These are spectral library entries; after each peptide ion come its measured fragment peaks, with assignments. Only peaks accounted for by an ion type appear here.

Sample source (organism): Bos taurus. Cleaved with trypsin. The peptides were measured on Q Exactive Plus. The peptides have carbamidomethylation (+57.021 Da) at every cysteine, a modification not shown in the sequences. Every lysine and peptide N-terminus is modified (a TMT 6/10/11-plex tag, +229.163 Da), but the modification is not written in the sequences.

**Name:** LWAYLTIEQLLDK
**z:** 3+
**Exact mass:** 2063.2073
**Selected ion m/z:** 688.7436
101.07; 11 [immonium Q] | 136.08; 45 [immonium Y] | 159.09; 22 [immonium W] | 230.17; 48 [intact tag] | 376.27; 100 [y1] | 491.30; 36 [y2] |
600.37; 28 [b3] | 604.38; 30 [y3] | 717.47; 16 [y4] | 763.44; 30 [b4] | 876.51; 31 [b5] | 959.56; 21 [b6-H2O] |
977.56; 22 [b6]
P(correct): 99%

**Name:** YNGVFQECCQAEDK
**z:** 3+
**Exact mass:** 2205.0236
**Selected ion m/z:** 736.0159
101.07; 16 [immonium Q] | 102.06; 9 [immonium E] | 120.08; 77 [immonium F] | 133.04; 46 [immonium C(cam)] | 230.17; 56 [intact tag] | 240.10; 4 [QE-H2O internal] |
258.11; 10 [QE internal] | 276.13; 23 [FQ internal] | 289.10; 18 [CQ internal] | 321.07; 9 [CC internal] | 365.24; 5 [a1] | 376.27; 66 [y1] |
393.23; 12 [b1] | 401.22; 4 [y5-H2O++] | 405.18; 9 [FQE internal] | 418.14; 4 [QEC internal] | 449.13; 5 [CCQ internal] | 491.30; 42 [y2] |
507.28; 11 [b2] | 536.30; 3 [a3] | 564.30; 44 [b3] | 602.33; 10 [y3-H2O] | 620.34; 49 [y3] | 635.37; 36 [a4] |
663.36; 100 [b4] | 673.37; 4 [y4-H2O] | 691.38; 54 [y4] | 782.44; 7 [a5] | 801.43; 5 [y5-H2O] | 802.41; 13 [y5-NH3] |
810.43; 44 [b5] | 819.44; 11 [y5] | 910.50; 7 [a6] | 938.49; 30 [b6] | 979.47; 12 [y6] | 1050.50; 3 [b7-NH3] |
1067.53; 23 [b7] | 1139.50; 5 [y7]
P(correct): 99%

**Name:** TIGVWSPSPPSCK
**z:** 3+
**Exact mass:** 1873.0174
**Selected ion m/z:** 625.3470
157.10; 17 [GV internal] | 159.09; 22 [immonium W] | 167.08; 11 [SP-H2O internal] | 185.09; 13 [SP internal] | 230.17; 100 [intact tag] | 331.22; 14 [b1] |
360.70; 29 [y4++] | 376.27; 44 [y1] | 409.22; 76 [y5++] | 444.30; 11 [b2] | 473.33; 37 [a3] | 501.32; 35 [b3] |
536.31; 15 [y2] | 572.39; 15 [a4] | 600.39; 40 [b4] | 623.34; 27 [y3] | 720.39; 42 [y4] | 758.48; 8 [a5] |
786.47; 19 [b5] | 817.44; 23 [y5] | 845.51; 4 [a6] | 855.49; 9 [b6-H2O] | 873.50; 21 [b6] | 904.48; 6 [y6] |
1057.58; 7 [b8]
P(correct): 99%